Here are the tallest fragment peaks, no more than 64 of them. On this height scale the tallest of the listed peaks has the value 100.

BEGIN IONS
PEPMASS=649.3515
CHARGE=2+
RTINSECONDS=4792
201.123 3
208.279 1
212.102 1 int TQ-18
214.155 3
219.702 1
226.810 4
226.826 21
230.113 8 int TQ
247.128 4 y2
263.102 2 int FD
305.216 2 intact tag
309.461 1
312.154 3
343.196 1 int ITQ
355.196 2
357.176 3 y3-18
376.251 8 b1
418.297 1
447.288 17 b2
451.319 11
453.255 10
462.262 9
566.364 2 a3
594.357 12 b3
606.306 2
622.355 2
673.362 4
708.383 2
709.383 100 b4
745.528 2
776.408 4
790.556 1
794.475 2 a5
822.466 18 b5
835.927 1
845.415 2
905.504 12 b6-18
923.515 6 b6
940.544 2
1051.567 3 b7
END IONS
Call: [TMTpro]-AAFDITQLD, probability 99%
Modified residues: a TMTpro tag on the N-terminus
Formula: C52[13C]7H93N11[15N]2O19
Precursor mass error: -0.1 ppm
Backbone bonds with an ion: 7 of 8
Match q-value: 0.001
Residues whose order the peaks leave open: L8-D9

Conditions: Cleavage enzyme: trypsin. Instrument: Orbitrap Fusion Lumos.